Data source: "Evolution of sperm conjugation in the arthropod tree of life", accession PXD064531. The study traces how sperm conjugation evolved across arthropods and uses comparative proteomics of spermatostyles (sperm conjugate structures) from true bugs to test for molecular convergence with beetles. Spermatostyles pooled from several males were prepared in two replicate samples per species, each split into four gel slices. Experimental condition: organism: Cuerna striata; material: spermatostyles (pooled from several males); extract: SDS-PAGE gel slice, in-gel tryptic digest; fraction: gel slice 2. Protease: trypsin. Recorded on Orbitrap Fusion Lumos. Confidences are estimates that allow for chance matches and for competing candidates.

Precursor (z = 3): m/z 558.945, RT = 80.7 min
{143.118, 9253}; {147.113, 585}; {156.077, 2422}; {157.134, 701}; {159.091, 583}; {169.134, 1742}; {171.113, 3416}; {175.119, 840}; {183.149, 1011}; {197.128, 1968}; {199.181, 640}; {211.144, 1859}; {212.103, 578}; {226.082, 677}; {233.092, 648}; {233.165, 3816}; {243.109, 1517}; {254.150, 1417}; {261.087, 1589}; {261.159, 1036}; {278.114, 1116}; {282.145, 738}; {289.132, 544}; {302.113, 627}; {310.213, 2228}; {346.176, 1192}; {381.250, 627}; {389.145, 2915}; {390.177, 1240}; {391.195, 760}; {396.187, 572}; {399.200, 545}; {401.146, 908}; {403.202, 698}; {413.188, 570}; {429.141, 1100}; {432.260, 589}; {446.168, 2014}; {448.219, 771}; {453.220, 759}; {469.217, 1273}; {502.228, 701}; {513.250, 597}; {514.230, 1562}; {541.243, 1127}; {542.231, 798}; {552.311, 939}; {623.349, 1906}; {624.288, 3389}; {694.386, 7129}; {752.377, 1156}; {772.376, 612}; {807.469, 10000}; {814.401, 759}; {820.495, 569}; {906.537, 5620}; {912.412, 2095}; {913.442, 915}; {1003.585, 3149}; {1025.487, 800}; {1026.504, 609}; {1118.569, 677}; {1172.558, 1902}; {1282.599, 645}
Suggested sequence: FLNQFIC(+57.02)KPNWAH
Reliability: 0.99
Mods: carbamidomethylation on C7 | Matched intensity: 17% | Bonds covered: 8 of 12 | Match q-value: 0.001 | Protein match: Cytosol aminopeptidase domain-containing protein (g.36720, A0A1B6EUW7) | Residues: 298-310 | Observed mass: 1673.813 Da | Peptide ends: one end was not made by the enzyme | Order taken from the database: F1-L2, N3-Q4, P9-N10, W11-A12
Labelled peaks: 233.165: a2, 624.288: y5, 156.077: y1, 912.412: y7, 1172.558: y9, 752.377: y6, 261.159: b2, 1025.487: y8, 513.250: y8^2+, 159.091: Imm-W, 413.188: y3